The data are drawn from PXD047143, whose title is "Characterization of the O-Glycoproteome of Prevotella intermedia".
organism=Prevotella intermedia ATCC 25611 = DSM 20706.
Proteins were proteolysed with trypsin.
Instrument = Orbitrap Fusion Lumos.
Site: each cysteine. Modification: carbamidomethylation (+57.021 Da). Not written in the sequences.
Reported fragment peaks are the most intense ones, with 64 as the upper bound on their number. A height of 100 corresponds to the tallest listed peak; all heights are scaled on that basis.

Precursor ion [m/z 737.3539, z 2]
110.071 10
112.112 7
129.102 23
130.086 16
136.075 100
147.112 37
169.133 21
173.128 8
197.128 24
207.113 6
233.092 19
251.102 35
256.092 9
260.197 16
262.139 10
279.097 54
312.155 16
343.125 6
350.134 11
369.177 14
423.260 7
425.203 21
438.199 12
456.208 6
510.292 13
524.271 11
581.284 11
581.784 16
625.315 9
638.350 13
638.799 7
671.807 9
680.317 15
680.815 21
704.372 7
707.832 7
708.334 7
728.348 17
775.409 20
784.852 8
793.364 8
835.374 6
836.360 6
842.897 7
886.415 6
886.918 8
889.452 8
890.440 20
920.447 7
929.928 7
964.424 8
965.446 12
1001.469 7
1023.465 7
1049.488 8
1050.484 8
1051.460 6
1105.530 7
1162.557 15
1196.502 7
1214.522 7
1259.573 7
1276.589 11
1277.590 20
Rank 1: LGNGS[Formyl]QNHQSYLK
Match probability: 35%
Not ruled out: [Formyl]-LGNGSQNHQSYLK [30%]
Measured neutral mass: 1472.693 Da
Interpreted peaks under the best match:
imm(Y): 136.08
y1: 147.11
y1-H2O: 129.10
y12^2: 680.82
y6: 775.41
parent-H2O^2: 728.35
y1-NH3: 130.09
y2: 260.20
y4: 510.29
y5: 638.35
imm(H): 110.07
y12-H2O^2: 671.81
b9: 964.42
y7: 889.45
a10: 1023.47
y3: 423.26
b11-H2O: 1196.50
b11: 1214.52
b10: 1051.46
b8: 836.36